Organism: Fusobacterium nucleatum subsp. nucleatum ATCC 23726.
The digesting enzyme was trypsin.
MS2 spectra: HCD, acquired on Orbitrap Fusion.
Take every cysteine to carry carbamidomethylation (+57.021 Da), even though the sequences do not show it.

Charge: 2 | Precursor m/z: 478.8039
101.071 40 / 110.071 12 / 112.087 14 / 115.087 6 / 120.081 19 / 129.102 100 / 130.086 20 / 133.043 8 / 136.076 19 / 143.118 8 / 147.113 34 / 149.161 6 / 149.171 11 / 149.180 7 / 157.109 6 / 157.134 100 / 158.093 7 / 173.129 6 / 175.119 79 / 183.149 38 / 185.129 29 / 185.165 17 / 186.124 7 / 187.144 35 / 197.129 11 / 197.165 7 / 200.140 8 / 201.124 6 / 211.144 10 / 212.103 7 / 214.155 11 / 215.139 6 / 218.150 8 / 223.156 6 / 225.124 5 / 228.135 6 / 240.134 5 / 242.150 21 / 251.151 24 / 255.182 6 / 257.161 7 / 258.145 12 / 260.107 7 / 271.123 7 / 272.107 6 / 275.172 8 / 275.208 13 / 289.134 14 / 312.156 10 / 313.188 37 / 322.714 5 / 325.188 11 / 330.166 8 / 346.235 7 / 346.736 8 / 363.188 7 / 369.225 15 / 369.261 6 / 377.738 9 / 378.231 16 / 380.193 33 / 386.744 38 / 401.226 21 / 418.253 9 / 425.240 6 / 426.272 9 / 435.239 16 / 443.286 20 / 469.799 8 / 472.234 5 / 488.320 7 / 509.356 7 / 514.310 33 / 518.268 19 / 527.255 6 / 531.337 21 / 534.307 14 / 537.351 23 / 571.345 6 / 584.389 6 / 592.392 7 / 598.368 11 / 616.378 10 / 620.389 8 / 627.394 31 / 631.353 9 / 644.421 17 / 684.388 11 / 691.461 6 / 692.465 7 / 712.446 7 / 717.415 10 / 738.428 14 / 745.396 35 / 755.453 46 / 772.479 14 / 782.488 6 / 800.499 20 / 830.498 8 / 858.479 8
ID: AIQIISRR - firm, 99%
Monoisotopic mass: 955.5927 Da; Error: +0.6 ppm; Share of listed intensity explained: 39%; From protein: Chaperone protein ClpB (clpB, Q8RHQ8); Residues the ladder does not order: S6-R7
Interpreted peaks: 157.134 = a2; 175.119 = y1; 755.453 = y6-NH3; 101.071 = Imm-Q; 386.744 = y6++; 313.188 = b3; 514.310 = y4-NH3; 627.394 = y5-NH3; 185.129 = b2; 401.226 = y3-NH3; 531.337 = y4; 443.286 = y7++; 644.421 = y5; 378.231 = y6-NH3++; 112.087 = Imm-R-NH3; 772.479 = y6; 418.253 = y3; 377.738 = y6-H2O++; 426.272 = b4; 469.799 = prec-H2O++; 158.093 = y1-NH3; 782.488 = b7; 157.109 = y1-H2O; 322.714 = y5++
Probably co-isolated: VIRPAM(ox)VIVCKK, charge 3, m/z 477.28; its peaks: 147.113 = y1; 275.208 = y2; 369.261 = b3; 435.239 = y3; 534.307 = y4; 537.351 = b5; 684.388 = b6